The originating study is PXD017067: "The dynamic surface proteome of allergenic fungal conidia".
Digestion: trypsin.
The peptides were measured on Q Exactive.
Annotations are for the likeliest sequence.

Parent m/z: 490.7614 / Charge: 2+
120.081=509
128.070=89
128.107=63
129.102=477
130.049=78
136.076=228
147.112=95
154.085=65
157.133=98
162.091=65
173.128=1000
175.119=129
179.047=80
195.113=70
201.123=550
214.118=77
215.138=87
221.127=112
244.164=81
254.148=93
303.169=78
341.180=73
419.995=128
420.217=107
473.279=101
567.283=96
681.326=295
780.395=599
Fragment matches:
175.119 y1
420.217 y4
567.283 y5
681.326 y6
780.395 y7
201.123 b2
173.128 a2
214.118 int. VN
120.081 imm. F
Assignment: TVVNFASSR (99%)
Error: -0.5 ppm
Termini: one end was not made by the enzyme